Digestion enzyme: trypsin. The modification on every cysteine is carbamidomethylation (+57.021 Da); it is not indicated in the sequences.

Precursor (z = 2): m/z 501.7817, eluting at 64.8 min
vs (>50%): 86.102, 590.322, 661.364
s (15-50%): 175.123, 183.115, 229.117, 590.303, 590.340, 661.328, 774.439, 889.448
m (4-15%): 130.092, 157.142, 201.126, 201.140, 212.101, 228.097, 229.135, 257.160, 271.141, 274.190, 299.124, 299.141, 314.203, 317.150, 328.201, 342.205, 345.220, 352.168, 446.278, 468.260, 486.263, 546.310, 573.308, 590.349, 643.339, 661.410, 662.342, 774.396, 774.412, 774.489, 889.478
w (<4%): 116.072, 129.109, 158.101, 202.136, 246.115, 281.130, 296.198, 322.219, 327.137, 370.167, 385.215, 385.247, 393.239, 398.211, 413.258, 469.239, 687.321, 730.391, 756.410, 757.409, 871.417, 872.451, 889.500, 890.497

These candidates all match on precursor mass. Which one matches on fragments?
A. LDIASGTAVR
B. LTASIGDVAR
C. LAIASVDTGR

A, sequence LDIASGTAVR.

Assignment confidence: 0.99
What each peak is:
  201.126 a2+
  229.117 b2+
  257.160 y2-NH3+
  274.190 y2+
  314.203 a3+
  328.201 y3-NH3+
  342.205 b3+
  345.220 y3+
  446.278 y4+
  486.263 y5-NH3+
  573.308 y6-NH3+
  590.322 y6+
  643.339 y7-H2O+
  661.364 y7+
  757.409 y8-NH3+
  774.439 y8+
  872.451 y9-NH3+
  889.478 y9+